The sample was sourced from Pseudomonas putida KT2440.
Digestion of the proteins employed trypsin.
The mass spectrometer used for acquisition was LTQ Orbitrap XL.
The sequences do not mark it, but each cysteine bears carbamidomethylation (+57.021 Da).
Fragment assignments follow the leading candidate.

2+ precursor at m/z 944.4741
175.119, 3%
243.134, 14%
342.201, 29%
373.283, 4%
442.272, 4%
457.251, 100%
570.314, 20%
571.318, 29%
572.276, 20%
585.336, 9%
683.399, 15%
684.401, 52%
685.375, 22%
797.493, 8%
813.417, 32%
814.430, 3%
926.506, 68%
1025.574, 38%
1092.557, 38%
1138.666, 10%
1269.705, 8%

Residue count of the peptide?
17 amino acid residues.

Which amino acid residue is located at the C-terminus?
Arginine (R)

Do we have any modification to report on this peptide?
No modification to report.

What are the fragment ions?
457.251 y4+, 926.506 y8+, 1025.574 y9+, 813.417 y7+, 685.375 y6+, 572.276 y5+, 1138.666 y10+, 1269.705 y11+, 175.119 y1+

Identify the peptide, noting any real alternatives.
SSLDSEMLVLQLDPQGR (0.99)

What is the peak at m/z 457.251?
m/z 457.251, ion y4+, the last 4 residues (PQGR), charge 1+.

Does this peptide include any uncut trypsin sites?
None were missed.

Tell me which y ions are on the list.
y1, y4, y5, y6, y7, y8, y9, y10 and y11.

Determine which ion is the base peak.
m/z 457.251 corresponds to y4+, i.e. the last 4 residues (PQGR), charge 1+.